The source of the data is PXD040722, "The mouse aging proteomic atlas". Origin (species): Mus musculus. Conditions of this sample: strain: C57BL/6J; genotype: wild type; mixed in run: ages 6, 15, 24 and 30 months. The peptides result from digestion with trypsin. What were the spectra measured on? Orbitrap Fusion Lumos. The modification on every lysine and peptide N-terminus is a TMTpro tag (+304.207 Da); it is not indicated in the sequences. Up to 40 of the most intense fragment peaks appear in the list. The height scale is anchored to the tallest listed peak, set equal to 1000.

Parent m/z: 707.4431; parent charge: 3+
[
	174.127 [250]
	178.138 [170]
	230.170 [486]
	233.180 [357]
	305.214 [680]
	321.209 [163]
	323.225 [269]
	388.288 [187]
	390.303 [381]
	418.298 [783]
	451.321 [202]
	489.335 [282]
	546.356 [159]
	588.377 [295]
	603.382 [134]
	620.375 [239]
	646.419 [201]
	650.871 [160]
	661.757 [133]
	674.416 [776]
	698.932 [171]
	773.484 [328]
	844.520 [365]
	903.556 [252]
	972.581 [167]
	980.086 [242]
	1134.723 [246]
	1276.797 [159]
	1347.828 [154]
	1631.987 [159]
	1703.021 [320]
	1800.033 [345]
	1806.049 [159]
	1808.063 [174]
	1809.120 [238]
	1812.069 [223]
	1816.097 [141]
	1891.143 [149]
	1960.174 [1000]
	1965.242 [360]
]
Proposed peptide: IAGQVAAANKKH (near certain, 99%)
Formula: C76[13C]21H165N21[15N]6O24; Error: +1.3 ppm; Bond coverage: 10 of 11; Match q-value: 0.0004; Neutral mass: 2119.307 Da; Order not shown by the fragments: N9-K10
Peak identities:
588.38,y2
1134.72,y4
603.38,y5 2+
1276.80,y6
1347.83,y7
1631.99,y10
1703.02,y11
418.30,b1
489.34,b2
546.36,b3
674.42,b4
773.48,b5
844.52,b6
1965.24,b11
390.30,a1
646.42,a4
305.21,intact tag